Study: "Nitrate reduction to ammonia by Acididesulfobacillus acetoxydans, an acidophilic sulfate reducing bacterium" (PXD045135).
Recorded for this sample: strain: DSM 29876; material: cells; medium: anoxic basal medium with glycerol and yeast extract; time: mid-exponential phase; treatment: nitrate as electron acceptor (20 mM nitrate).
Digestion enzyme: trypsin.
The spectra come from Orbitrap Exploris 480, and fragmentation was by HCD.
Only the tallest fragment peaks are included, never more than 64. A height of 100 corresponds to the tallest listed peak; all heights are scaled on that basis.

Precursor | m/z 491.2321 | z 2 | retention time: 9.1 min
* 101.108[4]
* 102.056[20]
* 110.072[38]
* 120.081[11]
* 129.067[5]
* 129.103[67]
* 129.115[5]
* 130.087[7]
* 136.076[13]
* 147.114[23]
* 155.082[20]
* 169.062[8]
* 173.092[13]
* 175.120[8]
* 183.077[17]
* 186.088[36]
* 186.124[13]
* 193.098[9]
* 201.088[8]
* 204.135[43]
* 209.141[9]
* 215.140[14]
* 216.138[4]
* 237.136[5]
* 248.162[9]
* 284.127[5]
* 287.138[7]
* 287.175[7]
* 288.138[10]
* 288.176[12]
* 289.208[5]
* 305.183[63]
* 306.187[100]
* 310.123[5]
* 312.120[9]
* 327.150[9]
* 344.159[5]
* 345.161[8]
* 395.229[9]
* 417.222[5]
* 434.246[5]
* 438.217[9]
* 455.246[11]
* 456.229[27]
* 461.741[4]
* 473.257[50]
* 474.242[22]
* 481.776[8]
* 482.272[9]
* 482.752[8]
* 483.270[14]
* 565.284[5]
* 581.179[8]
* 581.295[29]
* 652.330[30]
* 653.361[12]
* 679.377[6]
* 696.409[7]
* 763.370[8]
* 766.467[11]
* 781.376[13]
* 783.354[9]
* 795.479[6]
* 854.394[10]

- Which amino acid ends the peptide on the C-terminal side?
  The residue is lysine (K).

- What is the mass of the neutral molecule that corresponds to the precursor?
  It comes to 980.450 Da, via (m/z − 1.00728) × 2.

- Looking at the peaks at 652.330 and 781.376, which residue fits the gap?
  The difference is 129.046, which corresponds to glutamate (E), residue mass 129.043.

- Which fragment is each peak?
  147.114 [y_1 +K], 248.162 [y_2 +T], 395.229 [y_3 +F], 581.295 [y_5 +GE], 652.330 [y_6 +A], 781.376 [y_7 +E], 201.088 [b_2 +EA], 129.103 [y_1-H2O], 130.087 [y_1-NH3], 763.370 [y_7-H2O], 183.077 [b_2-H2O], 312.120 [b_3-H2O], 102.056 [a_1], 173.092 [a_2], 101.108 [imm K], 120.081 [imm F]

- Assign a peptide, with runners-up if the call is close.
  #1 EAEAGEFTK (99%)

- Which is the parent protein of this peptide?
  tRNA modification GTPase MnmE (mnmE, A0A8S0XUX2), residues 110 to 118.

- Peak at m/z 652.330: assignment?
  m/z 652.330 is labelled y_6, which refers to the last 6 residues (AGEFTK), charge 1+.